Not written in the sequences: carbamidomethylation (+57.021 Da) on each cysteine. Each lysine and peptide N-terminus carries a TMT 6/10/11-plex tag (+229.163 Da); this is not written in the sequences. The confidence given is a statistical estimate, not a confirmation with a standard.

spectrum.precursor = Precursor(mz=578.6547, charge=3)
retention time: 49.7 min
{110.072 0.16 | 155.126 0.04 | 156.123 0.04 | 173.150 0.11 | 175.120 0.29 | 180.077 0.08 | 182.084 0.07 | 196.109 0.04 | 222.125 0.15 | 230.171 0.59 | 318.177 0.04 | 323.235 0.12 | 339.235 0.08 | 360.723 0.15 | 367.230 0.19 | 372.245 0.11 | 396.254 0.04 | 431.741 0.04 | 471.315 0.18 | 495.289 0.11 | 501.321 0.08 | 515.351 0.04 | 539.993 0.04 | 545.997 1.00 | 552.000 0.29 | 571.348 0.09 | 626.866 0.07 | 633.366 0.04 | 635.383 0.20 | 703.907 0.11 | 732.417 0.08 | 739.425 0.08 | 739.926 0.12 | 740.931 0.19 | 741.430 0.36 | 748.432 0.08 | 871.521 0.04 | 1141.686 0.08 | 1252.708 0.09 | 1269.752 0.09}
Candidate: HQAS(ph)INELKR (confidence 99%)
Elemental formula: C66[13C]8H127N20[15N]2O23P; Monoisotopic mass: 1732.9391 Da; Precursor error: +1.8 ppm; Species: Mus musculus; Neutral mass: 1732.942 Da
Peak assignments: 110.072 = imm. H; 175.120 = y1; 230.171 = tag ion; 318.177 = b4-H3PO4 2+; 323.235 = y3 2+; 339.235 = a1; 367.230 = b1; 431.741 = b6-H3PO4 2+; 495.289 = b2; 501.321 = y6 2+; 515.351 = y2-NH3; 545.997 = precursor-H3PO4 3+; 571.348 = y8-H3PO4 2+; 635.383 = y9-H3PO4 2+; 748.432 = b5-H3PO4; 871.521 = y5-NH3; 1141.686 = y8-H3PO4; 1269.752 = y9-H3PO4

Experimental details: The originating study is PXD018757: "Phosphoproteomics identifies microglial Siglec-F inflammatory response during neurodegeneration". The sample was sourced from Mus musculus. The sample: method: TMT labelled, phosphopeptide enrichment, LC-MS/MS. Digestion enzyme: trypsin. Fragmented by HCD.